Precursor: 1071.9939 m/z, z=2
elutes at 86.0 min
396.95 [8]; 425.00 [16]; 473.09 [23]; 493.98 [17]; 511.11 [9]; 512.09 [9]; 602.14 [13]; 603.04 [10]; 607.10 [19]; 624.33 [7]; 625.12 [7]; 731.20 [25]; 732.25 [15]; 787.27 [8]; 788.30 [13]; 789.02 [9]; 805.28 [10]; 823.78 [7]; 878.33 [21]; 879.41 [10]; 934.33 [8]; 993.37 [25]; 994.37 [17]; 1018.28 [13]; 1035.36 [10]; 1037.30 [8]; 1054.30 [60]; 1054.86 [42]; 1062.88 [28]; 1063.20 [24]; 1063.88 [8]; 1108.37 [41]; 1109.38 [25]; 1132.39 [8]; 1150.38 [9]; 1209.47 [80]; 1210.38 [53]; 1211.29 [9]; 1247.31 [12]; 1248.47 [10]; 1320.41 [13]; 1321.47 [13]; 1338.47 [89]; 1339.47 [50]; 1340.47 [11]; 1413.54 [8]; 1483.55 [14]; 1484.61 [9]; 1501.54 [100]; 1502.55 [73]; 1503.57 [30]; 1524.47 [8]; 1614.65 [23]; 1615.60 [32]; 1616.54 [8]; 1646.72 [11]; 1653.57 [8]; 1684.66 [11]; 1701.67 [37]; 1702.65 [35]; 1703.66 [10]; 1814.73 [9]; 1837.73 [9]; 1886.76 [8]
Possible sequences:
1. QEALSLYETDDFEEALNR | 99%
Molecular formula: C92H139N23O36 | Theoretical neutral mass: 2141.9753 Da | Precursor mass error: -1.0 ppm | Backbone bonds with an ion: 12 of 17 | Observed mass: 2141.973 Da | Order not shown by the fragments: Q1-A3, A15-R18
Ions assigned:
396.95 [8] [none]; 425.00 [16] [b4-NH3]; 473.09 [23] [y4]; 493.98 [17] [none]; 511.11 [9] [b5-H2O]; 512.09 [9] [none]; 602.14 [13] [y5]; 603.04 [10] [none]; 607.10 [19] [none]; 624.33 [7] [b6-H2O]; 625.12 [7] [none]; 731.20 [25] [y6]; 732.25 [15] [none]; 787.27 [8] [b7-H2O]; 788.30 [13] [b7-NH3]; 789.02 [9] [none]; 805.28 [10] [b7]; 823.78 [7] [none]; 878.33 [21] [y7]; 879.41 [10] [y7 iso1]; 934.33 [8] [b8]; 993.37 [25] [y8]; 994.37 [17] [y8 iso1]; 1018.28 [13] [none]; 1035.36 [10] [b9]; 1037.30 [8] [none]; 1054.30 [60] [none]; 1054.86 [42] [none]; 1062.88 [28] [p-H2O^2+]; 1063.20 [24] [none]; 1063.88 [8] [none]; 1108.37 [41] [y9]; 1109.38 [25] [y9 iso1]; 1132.39 [8] [b10-H2O]; 1150.38 [9] [b10]; 1209.47 [80] [y10]; 1210.38 [53] [y10 iso1]; 1211.29 [9] [none]; 1247.31 [12] [none]; 1248.47 [10] [none]; 1320.41 [13] [y11-H2O]; 1321.47 [13] [y11-NH3]; 1338.47 [89] [y11]; 1339.47 [50] [y11 iso1]; 1340.47 [11] [none]; 1413.54 [8] [none]; 1483.55 [14] [y12-H2O]; 1484.61 [9] [y12-H2O iso1]; 1501.54 [100] [y12]; 1502.55 [73] [y12 iso1]; 1503.57 [30] [none]; 1524.47 [8] [b13-NH3]; 1614.65 [23] [y13]; 1615.60 [32] [none]; 1616.54 [8] [none]; 1646.72 [11] [none]; 1653.57 [8] [b14-NH3]; 1684.66 [11] [y14-NH3]; 1701.67 [37] [y14]; 1702.65 [35] [y14 iso1]; 1703.66 [10] [none]; 1814.73 [9] [y15]; 1837.73 [9] [b16-NH3]; 1886.76 [8] [none]

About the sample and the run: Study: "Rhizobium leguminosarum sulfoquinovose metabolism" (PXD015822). Species of origin: Rhizobium cf. leguminosarum. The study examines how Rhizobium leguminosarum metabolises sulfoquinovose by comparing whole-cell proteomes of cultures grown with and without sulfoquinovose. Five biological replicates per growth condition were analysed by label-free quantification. Proteolysis: trypsin. Setup: LTQ Orbitrap Elite, CID. Fragment tolerance: 0.5 m/z.